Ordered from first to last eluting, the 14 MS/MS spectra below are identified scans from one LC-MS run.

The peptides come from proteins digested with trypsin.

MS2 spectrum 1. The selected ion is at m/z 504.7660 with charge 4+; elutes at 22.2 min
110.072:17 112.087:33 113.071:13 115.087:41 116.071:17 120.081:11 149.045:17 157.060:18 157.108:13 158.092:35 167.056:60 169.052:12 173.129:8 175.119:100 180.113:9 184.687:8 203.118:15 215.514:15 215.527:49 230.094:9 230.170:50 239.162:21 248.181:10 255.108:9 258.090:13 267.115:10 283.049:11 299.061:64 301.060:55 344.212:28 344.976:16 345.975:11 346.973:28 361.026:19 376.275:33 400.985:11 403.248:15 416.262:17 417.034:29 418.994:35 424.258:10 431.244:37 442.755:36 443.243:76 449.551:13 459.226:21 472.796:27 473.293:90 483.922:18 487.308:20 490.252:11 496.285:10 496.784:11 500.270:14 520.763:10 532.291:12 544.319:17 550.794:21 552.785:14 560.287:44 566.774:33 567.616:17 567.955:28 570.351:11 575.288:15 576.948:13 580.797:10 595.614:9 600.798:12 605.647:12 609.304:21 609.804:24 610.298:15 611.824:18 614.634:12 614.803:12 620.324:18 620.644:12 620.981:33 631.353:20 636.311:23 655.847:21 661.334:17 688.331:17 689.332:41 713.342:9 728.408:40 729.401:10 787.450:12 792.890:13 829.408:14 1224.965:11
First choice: (tmt)-NSEEARTDRPSQQLR
Certainty: 0.99
Alternative assignments: none
Assignments:
mz,ion
175.119,y1 +R
416.262,y3 +QL
544.319,y4 +Q
631.353,y5 +S
728.408,y6 +P
442.755,y7(2+) +R
500.270,y8(2+) +D
550.794,y9(2+) +T
443.243,y11(3+) +AR
344.212,b1 +(tmt)-N
431.244,b2 +S
560.287,b3 +E
689.332,b4 +E
566.774,b8(2+)
576.948,b13(3+)
157.108,y1-H2O
158.092,y1-NH3
620.324,y10-NH3(2+)
655.847,y11-NH3(2+)
636.311,b9-NH3(2+)
403.248,a2
532.291,a3
661.334,a4
112.087,Imm-R-NH3
230.170,cleaved tag

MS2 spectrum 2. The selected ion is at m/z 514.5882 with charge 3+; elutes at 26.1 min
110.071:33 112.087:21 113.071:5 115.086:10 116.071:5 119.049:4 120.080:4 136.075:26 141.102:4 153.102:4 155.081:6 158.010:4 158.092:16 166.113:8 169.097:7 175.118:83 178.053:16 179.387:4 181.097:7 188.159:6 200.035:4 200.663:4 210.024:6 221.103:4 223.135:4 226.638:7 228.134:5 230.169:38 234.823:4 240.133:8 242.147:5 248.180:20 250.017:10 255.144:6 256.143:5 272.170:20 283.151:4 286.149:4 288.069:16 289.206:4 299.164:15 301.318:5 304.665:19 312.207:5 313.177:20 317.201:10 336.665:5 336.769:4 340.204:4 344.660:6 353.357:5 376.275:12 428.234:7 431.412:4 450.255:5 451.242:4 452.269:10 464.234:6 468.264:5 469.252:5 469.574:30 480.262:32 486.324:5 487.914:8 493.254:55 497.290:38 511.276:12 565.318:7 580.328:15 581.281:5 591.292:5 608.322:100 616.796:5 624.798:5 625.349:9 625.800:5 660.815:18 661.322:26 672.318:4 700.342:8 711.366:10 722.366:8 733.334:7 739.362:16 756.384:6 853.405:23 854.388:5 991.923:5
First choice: (tmt)-SYQMNPM(ox)NRR
Certainty: 0.99
Alternative assignments: none
Assignments:
mz,ion
175.118,y1 +R
166.113,y2(2+) +R
223.135,y3(2+) +N
317.201,b1 +(tmt)-S
480.262,b2 +Y
608.322,b3 +Q
739.362,b4 +M
853.405,b5 +N
158.092,y1-NH3
428.234,y3-NH3
625.349,y5-CH4SO
672.318,y5-NH3
336.665,y5-NH3(2+)
591.292,b3-NH3
289.206,a1
452.269,a2
580.328,a3
711.366,a4
493.254,precursor-CH4SO(3+)
112.087,Imm-R-NH3
136.075,Imm-Y
230.169,cleaved tag

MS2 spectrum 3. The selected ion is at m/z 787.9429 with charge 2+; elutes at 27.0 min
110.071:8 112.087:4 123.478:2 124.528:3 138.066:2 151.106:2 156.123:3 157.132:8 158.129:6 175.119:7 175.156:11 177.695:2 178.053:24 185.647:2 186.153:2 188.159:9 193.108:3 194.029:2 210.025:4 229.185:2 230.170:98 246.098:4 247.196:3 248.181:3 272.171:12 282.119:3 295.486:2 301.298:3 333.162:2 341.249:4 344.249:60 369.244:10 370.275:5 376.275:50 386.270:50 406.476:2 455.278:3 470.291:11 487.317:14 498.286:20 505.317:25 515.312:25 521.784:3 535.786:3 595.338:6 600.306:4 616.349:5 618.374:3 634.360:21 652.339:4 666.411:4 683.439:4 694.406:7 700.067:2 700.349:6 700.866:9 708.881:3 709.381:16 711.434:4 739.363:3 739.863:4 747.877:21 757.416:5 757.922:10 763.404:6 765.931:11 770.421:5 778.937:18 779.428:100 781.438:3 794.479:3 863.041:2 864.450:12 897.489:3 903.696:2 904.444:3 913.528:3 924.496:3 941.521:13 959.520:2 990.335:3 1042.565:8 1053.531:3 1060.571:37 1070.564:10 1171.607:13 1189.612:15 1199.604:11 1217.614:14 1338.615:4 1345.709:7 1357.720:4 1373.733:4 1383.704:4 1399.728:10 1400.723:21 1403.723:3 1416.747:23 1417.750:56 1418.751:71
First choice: (tmt)-REPVTEEEK(tmt)
Certainty: 0.99
Alternative assignments: none
Assignments:
mz,ion
376.275,y1 +K(tmt)
505.317,y2 +E
634.360,y3 +E
763.404,y4 +E
864.450,y5 +T
1060.571,y7 +PV
1189.612,y8 +E
386.270,b1 +(tmt)-R
515.312,b2 +E
711.434,b4 +PV
941.521,b6 +TE
1070.564,b7 +E
535.786,b7(2+)
1199.604,b8 +E
600.306,b8(2+)
616.349,y3-H2O
1042.565,y7-H2O
521.784,y7-H2O(2+)
1171.607,y8-H2O
498.286,b2-NH3
595.338,b3-NH3
694.406,b4-NH3
924.496,b6-NH3
1053.531,b7-NH3
487.317,a2
683.439,a4
913.528,a6
778.937,precursor-H2O(2+)
779.428,precursor-NH3(2+)
112.087,Imm-R-NH3
230.170,cleaved tag

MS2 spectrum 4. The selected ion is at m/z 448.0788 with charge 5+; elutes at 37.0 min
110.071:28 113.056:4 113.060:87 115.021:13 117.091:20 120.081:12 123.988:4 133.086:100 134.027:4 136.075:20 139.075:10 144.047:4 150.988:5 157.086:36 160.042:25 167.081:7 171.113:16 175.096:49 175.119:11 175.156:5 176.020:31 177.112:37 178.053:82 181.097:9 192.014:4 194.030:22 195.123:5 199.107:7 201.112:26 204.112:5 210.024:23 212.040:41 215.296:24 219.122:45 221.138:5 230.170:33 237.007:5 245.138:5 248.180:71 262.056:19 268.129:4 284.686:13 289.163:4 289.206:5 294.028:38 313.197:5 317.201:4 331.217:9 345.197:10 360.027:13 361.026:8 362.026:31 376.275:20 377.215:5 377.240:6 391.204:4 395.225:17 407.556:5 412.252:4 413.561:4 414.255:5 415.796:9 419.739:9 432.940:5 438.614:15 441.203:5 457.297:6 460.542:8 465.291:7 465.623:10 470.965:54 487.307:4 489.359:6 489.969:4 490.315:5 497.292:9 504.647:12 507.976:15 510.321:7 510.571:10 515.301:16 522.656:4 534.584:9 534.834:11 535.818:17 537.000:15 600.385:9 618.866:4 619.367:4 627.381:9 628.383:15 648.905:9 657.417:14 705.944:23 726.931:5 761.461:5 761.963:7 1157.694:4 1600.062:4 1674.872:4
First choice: (tmt)-TPSLPTPPTREPK(tmt)K(tmt)
Certainty: 0.90
Alternative assignments: none
Assignments:
mz,ion
376.275,y1 +K(tmt)
415.796,y3(2+) +PK(tmt)
657.417,y7(2+)
438.614,y7(3+)
705.944,y8(2+) +P
470.965,y8(3+)
504.647,y9(3+) +T
537.000,y10(3+) +P
331.217,b1 +(tmt)-T
515.301,b3 +PS
628.383,b4 +L
648.905,y7-NH3(2+)
497.292,b3-H2O
487.307,a3
230.170,cleaved tag

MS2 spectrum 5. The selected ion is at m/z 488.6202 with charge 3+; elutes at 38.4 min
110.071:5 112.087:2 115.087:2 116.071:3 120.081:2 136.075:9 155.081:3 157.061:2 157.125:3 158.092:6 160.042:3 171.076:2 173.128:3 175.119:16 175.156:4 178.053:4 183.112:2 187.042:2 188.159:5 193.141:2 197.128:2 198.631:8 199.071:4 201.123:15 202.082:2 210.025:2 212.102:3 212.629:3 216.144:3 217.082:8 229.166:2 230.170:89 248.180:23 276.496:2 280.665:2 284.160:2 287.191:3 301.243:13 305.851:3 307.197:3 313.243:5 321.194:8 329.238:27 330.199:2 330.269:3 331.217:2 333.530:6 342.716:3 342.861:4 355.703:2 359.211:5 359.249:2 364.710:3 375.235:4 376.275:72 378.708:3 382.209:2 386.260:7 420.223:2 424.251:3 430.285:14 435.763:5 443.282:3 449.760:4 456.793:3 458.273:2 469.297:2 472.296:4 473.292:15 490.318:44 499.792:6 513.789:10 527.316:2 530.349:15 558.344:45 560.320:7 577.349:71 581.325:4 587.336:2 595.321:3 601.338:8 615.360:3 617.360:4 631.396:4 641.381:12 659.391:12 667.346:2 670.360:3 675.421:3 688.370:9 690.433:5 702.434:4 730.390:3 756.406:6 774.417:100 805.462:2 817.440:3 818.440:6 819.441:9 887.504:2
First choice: (tmt)-VTGATDLSNK(tmt)
Certainty: 0.99
Alternative assignments: none
Assignments:
mz,ion
376.275,y1 +K(tmt)
490.318,y2 +N
577.349,y3 +S
690.433,y4 +L
805.462,y5 +D
329.238,b1 +(tmt)-V
430.285,b2 +T
558.344,b4 +GA
659.391,b5 +T
774.417,b6 +D
887.504,b7 +L
359.249,y1-NH3
473.292,y2-NH3
560.320,y3-NH3
280.665,y3-NH3(2+)
469.297,b3-H2O
641.381,b5-H2O
756.406,b6-H2O
301.243,a1
530.349,a4
631.396,a5
173.128,internal-LS-CO
183.112,internal-LS-H2O
199.071,internal-TD-H2O
201.123,internal-LS
202.082,internal-SN
217.082,internal-TD
230.170,cleaved tag

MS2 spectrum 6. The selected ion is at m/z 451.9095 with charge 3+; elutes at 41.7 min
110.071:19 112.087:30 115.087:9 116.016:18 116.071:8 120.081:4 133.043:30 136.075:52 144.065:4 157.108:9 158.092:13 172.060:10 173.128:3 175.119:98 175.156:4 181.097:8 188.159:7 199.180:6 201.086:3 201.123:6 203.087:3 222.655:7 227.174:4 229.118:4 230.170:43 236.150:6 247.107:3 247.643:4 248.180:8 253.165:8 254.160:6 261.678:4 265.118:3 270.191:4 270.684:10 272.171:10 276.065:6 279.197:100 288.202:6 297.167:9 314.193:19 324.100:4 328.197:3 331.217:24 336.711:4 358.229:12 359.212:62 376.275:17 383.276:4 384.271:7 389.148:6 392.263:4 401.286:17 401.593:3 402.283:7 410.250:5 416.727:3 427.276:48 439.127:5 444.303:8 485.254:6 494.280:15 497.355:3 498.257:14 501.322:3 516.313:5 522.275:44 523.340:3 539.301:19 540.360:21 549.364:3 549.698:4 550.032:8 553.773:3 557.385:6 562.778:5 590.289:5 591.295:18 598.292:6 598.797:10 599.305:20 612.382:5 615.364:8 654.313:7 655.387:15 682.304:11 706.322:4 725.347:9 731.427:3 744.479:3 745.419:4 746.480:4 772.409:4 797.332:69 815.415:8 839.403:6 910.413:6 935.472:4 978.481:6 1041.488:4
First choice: (tmt)-EYC(cam)DLLRR
Certainty: 0.99
Alternative assignments: none
Assignments:
mz,ion
175.119,y1 +R
331.217,y2 +R
444.303,y3 +L
222.655,y3(2+)
557.385,y4 +L
279.197,y4(2+)
336.711,y5(2+) +D
416.727,y6(2+) +C(cam)
498.257,y7(2+) +Y
359.212,b1 +(tmt)-E
522.275,b2 +Y
682.304,b3 +C(cam)
797.332,b4 +D
910.413,b5 +L
157.108,y1-H2O
158.092,y1-NH3
314.193,y2-NH3
427.276,y3-NH3
540.360,y4-NH3
270.684,y4-NH3(2+)
655.387,y5-NH3
328.197,y5-NH3(2+)
815.415,y6-NH3
978.481,y7-NH3
494.280,a2
654.313,a3
199.180,internal-LL-CO
201.123,internal-DL-CO
227.174,internal-LL
229.118,internal-DL
270.191,internal-LR
276.065,internal-C(cam)D
324.100,internal-YC(cam)
383.276,internal-LLR
389.148,internal-C(cam)DL
439.127,internal-YC(cam)D
112.087,Imm-R-NH3
133.043,Imm-C(cam)
136.075,Imm-Y
230.170,cleaved tag

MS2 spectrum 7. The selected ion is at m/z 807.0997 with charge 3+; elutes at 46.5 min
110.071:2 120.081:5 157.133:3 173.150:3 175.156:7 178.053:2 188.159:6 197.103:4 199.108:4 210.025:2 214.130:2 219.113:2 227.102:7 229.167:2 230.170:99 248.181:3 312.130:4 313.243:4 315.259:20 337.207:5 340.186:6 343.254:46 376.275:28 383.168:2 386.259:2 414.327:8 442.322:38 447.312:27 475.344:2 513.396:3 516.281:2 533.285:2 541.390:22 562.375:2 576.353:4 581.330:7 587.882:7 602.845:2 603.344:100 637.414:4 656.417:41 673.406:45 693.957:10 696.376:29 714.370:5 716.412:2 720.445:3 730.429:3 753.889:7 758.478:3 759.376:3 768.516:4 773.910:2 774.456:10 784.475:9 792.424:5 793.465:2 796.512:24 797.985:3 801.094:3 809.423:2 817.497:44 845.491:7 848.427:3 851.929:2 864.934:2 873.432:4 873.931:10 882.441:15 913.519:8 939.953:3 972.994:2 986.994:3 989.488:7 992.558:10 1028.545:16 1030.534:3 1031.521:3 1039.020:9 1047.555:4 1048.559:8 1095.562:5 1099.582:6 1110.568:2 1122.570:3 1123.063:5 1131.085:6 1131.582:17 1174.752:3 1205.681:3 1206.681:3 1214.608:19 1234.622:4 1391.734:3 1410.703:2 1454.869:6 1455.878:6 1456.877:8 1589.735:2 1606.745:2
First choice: (tmt)-LVVDQEDADGRFATPEAK(tmt)
Certainty: 0.99
Alternative assignments: none
Assignments:
mz,ion
376.275,y1 +K(tmt)
447.312,y2 +A
576.353,y3 +E
673.406,y4 +P
337.207,y4(2+)
774.456,y5 +T
845.491,y6 +A
992.558,y7 +F
1205.681,y9 +GR
603.344,y9(2+)
1391.734,y11 +AD
696.376,y11(2+)
753.889,y12(2+) +D
882.441,y14(2+) +QE
939.953,y15(2+) +D
989.488,y16(2+) +V
1039.020,y17(2+) +V
343.254,b1 +(tmt)-L
442.322,b2 +V
541.390,b3 +V
656.417,b4 +D
784.475,b5 +Q
913.519,b6 +E
1028.545,b7 +D
1099.582,b8 +A
1214.608,b9 +D
714.370,b11(2+) +GR
986.994,b16(2+)
873.432,y14-H2O(2+)
1410.703,b11-NH3
864.934,b14-H2O(2+)
315.259,a1
414.327,a2
513.396,a3
801.094,precursor-H2O(3+)
199.108,internal-TP
214.130,internal-GR
219.113,internal-FA
227.102,internal-PE
120.081,Imm-F
230.170,cleaved tag
1206.681,y9 13C

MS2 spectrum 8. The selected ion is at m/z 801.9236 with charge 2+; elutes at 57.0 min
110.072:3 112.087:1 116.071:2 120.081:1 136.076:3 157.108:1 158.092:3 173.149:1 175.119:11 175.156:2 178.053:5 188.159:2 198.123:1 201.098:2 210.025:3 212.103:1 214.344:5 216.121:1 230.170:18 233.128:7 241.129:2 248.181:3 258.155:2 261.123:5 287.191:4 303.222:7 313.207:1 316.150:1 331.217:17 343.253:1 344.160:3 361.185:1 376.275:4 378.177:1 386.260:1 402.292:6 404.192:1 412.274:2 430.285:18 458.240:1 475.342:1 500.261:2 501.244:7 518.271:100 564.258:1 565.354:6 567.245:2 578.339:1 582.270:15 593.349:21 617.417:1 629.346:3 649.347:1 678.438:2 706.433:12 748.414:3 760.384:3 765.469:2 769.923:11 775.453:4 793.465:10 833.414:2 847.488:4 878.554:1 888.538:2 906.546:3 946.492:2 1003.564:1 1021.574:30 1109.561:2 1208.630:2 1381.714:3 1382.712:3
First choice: (tmt)-TVYLSLDPYM(ox)R
Certainty: 0.99
Alternative assignments: none
Assignments:
mz,ion
175.119,y1 +R
582.270,y4 +PYM(ox)
331.217,b1 +(tmt)-T
430.285,b2 +V
593.349,b3 +Y
706.433,b4 +L
793.465,b5 +S
906.546,b6 +L
1021.574,b7 +D
157.108,y1-H2O
158.092,y1-NH3
258.155,y2-CH4SO
518.271,y4-CH4SO
564.258,y4-H2O
833.414,y7-CH4SO
946.492,y8-CH4SO
1109.561,y9-CH4SO
1208.630,y10-CH4SO
412.274,b2-H2O
775.453,b5-H2O
888.538,b6-H2O
1003.564,b7-H2O
303.222,a1
402.292,a2
565.354,a3
678.438,a4
765.469,a5
878.554,a6
769.923,precursor-CH4SO(2+)
233.128,internal-PY-CO
261.123,internal-PY
316.150,internal-SLD
112.087,Imm-R-NH3
136.076,Imm-Y
230.170,cleaved tag

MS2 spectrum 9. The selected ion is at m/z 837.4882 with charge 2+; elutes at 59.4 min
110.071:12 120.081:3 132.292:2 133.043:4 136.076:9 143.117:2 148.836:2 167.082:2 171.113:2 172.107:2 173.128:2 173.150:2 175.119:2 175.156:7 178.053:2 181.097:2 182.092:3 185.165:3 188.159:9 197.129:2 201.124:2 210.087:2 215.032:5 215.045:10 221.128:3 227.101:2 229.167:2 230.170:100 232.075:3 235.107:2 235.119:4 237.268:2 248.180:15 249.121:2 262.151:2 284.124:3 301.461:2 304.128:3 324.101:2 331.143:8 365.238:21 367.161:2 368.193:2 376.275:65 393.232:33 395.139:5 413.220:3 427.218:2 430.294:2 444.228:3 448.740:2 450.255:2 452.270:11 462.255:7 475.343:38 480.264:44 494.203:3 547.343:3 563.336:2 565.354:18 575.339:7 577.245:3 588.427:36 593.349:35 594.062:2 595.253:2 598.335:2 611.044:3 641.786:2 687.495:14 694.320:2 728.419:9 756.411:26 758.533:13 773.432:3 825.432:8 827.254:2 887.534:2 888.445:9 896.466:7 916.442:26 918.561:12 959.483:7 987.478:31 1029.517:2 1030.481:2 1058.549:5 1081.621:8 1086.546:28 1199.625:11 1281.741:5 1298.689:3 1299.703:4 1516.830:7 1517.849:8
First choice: (tmt)-YSLYC(cam)AVIVK(tmt)
Certainty: 0.99
Alternative assignments: none
Assignments:
mz,ion
376.275,y1 +K(tmt)
475.343,y2 +V
588.427,y3 +I
687.495,y4 +V
758.533,y5 +A
918.561,y6 +C(cam)
1081.621,y7 +Y
1281.741,y9 +SL
393.232,b1 +(tmt)-Y
480.264,b2 +S
593.349,b3 +L
756.411,b4 +Y
916.442,b5 +C(cam)
987.478,b6 +A
1086.546,b7 +V
1199.625,b8 +I
1298.689,b9 +V
462.255,b2-H2O
575.339,b3-H2O
365.238,a1
452.270,a2
565.354,a3
728.419,a4
888.445,a5
959.483,a6
1058.549,a7
143.117,internal-AV-CO
171.113,internal-AV
173.128,internal-SL-CO
201.124,internal-SL
232.075,internal-C(cam)A
324.101,internal-YC(cam)
331.143,internal-C(cam)AV
395.139,internal-YC(cam)A
444.228,internal-C(cam)AVI
494.203,internal-YC(cam)AV
133.043,Imm-C(cam)
136.076,Imm-Y
230.170,cleaved tag
1299.703,b9 13C

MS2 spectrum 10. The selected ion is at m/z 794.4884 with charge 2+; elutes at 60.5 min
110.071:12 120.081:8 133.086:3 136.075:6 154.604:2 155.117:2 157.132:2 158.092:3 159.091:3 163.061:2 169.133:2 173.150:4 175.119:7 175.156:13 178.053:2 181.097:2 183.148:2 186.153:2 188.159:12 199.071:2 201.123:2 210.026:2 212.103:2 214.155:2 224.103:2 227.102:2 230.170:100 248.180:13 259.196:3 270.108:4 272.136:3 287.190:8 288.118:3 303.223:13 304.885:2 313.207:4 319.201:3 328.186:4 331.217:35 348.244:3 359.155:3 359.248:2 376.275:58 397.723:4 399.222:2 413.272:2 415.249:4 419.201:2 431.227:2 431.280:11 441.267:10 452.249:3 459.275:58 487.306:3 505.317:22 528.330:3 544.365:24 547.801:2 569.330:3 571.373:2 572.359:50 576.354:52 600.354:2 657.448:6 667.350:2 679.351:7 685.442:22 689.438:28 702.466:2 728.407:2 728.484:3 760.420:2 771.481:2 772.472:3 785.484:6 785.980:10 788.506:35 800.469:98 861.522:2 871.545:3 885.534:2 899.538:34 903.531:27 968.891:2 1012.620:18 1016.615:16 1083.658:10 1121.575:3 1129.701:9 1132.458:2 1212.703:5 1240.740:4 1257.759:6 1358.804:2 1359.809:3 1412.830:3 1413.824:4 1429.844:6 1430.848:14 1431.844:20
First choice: (tmt)-TQLIDVIAEK(tmt)
Certainty: 0.99
Alternative assignments: none
Assignments:
mz,ion
376.275,y1 +K(tmt)
505.317,y2 +E
576.354,y3 +A
689.438,y4 +I
788.506,y5 +V
903.531,y6 +D
1016.615,y7 +I
1129.701,y8 +L
1257.759,y9 +Q
331.217,b1 +(tmt)-T
459.275,b2 +Q
572.359,b3 +L
685.442,b4 +I
800.469,b5 +D
899.538,b6 +V
1012.620,b7 +I
1083.658,b8 +A
1212.703,b9 +E
359.248,y1-NH3
487.306,y2-H2O
771.481,y5-NH3
1240.740,y9-NH3
441.267,b2-H2O
303.223,a1
431.280,a2
544.365,a3
657.448,a4
772.472,a5
871.545,a6
785.484,precursor-H2O(2+)
785.980,precursor-NH3(2+)
328.186,internal-IDV
399.222,internal-DVIA
230.170,cleaved tag

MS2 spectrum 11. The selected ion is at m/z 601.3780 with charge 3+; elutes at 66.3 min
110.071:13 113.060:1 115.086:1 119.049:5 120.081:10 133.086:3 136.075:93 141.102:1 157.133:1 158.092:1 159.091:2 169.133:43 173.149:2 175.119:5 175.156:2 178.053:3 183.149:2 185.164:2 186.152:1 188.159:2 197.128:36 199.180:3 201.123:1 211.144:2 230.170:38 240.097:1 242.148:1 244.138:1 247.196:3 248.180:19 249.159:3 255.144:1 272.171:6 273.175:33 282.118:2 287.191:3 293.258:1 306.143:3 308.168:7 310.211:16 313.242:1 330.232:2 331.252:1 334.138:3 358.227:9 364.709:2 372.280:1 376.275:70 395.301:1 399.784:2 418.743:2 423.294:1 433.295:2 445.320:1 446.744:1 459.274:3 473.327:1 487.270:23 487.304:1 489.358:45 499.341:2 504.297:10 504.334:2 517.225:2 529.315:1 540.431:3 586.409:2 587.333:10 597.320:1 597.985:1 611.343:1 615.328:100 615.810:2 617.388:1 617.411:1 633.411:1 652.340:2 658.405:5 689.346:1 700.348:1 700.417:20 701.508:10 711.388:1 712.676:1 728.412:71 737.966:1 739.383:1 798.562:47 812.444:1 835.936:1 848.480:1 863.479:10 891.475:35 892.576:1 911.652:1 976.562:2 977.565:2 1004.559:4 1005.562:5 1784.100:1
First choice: (tmt)-GAEQIYIPVLIK(tmt)
Certainty: 0.99
Alternative assignments: none
Assignments:
mz,ion
376.275,y1 +K(tmt)
489.358,y2 +I
701.508,y4 +VL
798.562,y5 +P
399.784,y5(2+)
911.652,y6 +I
287.191,b1 +(tmt)-G
358.227,b2 +A
487.270,b3 +E
615.328,b4 +Q
728.412,b5 +I
891.475,b6 +Y
1004.559,b7 +I
597.320,b4-H2O
711.388,b5-NH3
330.232,a2
459.274,a3
587.333,a4
700.417,a5
863.479,a6
976.562,a7
169.133,internal-PV-CO
183.149,internal-IP-CO
197.128,internal-PV
211.144,internal-IP
242.148,internal-QI
310.211,internal-IPV
423.294,internal-IPVL
136.075,Imm-Y
230.170,cleaved tag
977.565,a7 13C

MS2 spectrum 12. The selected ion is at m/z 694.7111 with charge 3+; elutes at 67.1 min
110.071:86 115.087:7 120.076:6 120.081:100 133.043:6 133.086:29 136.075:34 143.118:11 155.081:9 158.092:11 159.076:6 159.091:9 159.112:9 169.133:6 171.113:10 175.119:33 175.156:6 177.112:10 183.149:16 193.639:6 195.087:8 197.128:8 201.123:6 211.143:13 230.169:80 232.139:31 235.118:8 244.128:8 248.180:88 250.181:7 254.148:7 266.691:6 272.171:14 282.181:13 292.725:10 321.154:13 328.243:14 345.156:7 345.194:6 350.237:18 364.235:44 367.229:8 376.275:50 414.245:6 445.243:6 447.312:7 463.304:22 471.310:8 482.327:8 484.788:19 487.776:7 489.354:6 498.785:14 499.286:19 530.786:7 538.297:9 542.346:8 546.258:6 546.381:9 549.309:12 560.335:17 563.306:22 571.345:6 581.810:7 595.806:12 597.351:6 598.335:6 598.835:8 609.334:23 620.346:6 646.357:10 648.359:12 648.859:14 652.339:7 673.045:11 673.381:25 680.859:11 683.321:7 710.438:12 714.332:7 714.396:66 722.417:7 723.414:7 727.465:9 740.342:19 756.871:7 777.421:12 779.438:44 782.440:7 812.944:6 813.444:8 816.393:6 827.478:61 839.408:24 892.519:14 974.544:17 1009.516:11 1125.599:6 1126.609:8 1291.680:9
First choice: (tmt)-VAAAGDLFVAVVGHQADGR
Certainty: 0.90
Alternative assignments: none
Assignments:
mz,ion
175.119,y1 +R
232.139,y2 +G
546.258,y5 +QAD
683.321,y6 +H
740.342,y7 +G
839.408,y8 +V
1009.516,y10 +AV
471.310,b3 +(tmt)-VAA
542.346,b4 +A
714.396,b6 +GD
827.478,b7 +L
974.544,b8 +F
158.092,y1-NH3
110.071,Imm-H
120.081,Imm-F
230.169,cleaved tag

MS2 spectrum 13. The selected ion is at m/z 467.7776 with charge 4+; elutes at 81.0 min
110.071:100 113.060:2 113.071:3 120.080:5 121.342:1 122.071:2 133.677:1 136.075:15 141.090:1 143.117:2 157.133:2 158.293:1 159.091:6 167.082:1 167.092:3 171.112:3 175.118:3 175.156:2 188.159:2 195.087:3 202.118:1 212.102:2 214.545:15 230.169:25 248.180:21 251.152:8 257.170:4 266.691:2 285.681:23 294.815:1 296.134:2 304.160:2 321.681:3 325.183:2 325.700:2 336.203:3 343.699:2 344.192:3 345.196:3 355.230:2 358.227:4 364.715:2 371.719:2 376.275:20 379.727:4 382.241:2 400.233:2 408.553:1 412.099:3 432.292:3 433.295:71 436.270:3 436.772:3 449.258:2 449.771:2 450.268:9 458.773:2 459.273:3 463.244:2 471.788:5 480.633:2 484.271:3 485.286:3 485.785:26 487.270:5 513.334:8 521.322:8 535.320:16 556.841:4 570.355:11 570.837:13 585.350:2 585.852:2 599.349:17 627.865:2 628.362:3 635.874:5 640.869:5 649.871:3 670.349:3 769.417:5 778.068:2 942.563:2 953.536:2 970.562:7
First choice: (tmt)-DRWVLAVAGTHGK(tmt)
Certainty: 0.99
Alternative assignments: none
Assignments:
mz,ion
376.275,y1 +K(tmt)
433.295,y2 +G
570.355,y3 +H
285.681,y3(2+)
336.203,y4(2+) +T
364.715,y5(2+) +G
400.233,y6(2+) +A
449.771,y7(2+) +V
485.286,y8(2+) +A
345.196,b1 +(tmt)-D
251.152,b2(2+) +R
344.192,b3(2+) +W
450.268,b5(2+) +VL
970.562,b6 +A
485.785,b6(2+)
535.320,b7(2+) +V
570.837,b8(2+) +A
599.349,b9(2+) +G
649.871,b10(2+) +T
484.271,b2-NH3
670.349,b3-NH3
769.417,b4-NH3
953.536,b6-NH3
640.869,b10-H2O(2+)
942.563,a6
143.117,internal-AV-CO
167.092,internal-HG-CO
171.112,internal-AV
195.087,internal-HG
296.134,internal-GTH
355.230,internal-LAVA
110.071,Imm-H
159.091,Imm-W
230.169,cleaved tag

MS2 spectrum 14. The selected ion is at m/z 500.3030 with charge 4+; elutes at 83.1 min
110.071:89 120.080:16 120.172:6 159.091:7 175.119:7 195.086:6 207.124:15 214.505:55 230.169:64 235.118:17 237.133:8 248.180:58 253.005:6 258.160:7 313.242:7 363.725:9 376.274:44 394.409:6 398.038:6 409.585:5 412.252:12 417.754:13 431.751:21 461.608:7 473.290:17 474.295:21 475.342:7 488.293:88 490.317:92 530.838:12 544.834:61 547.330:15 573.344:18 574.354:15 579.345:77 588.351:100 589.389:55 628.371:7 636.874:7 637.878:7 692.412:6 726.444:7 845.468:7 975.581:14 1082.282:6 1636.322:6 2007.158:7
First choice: (tmt)-ERFTVLISPHVNK(tmt)
Certainty: 0.99
Alternative assignments: none
Assignments:
mz,ion
376.274,y1 +K(tmt)
490.317,y2 +N
589.389,y3 +V
726.444,y4 +H
363.725,y4(2+)
412.252,y5(2+) +P
547.330,y12(3+)
258.160,b2(2+) +(tmt)-ER
431.751,b5(2+) +FTV
975.581,b6 +L
488.293,b6(2+)
544.834,b7(2+) +I
588.351,b8(2+) +S
636.874,b9(2+) +P
473.290,y2-NH3
845.468,b5-NH3
579.345,b8-H2O(2+)
207.124,internal-PH-CO
235.118,internal-PH
237.133,internal-HV
110.071,Imm-H
120.080,Imm-F
230.169,cleaved tag